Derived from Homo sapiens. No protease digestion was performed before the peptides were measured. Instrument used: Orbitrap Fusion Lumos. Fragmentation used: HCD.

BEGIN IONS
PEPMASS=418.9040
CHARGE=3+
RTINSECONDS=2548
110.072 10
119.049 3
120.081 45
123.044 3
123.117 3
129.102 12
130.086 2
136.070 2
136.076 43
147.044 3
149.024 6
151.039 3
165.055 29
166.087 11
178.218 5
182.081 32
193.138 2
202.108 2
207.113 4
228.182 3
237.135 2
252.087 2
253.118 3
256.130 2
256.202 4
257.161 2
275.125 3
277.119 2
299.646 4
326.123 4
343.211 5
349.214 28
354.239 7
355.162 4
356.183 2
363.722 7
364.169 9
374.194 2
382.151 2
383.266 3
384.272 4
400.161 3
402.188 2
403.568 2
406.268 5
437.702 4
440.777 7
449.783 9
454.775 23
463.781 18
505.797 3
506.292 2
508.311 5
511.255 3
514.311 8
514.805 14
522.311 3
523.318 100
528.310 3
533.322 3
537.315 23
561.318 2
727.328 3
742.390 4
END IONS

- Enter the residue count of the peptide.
  Peptide length = 10 residues.

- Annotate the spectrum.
  120.081 is b2-NH3^2; 136.076 is imm. Y; 182.081 is y1; 228.182 is a2; 257.161 is b4^2; 363.722 is b6^2; 384.272 is b3; 454.775 is b8-H2O^2; 463.781 is b8^2; 511.255 is y4-H2O; 528.310 is b9-H2O^2; 537.315 is b9^2; 742.390 is y6

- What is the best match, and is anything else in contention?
  RVKEGRLSFY
Certainty: 0.99

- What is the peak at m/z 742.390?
  Peak m/z 742.390 -> y6: the last 6 residues (GRLSFY), charge 1+.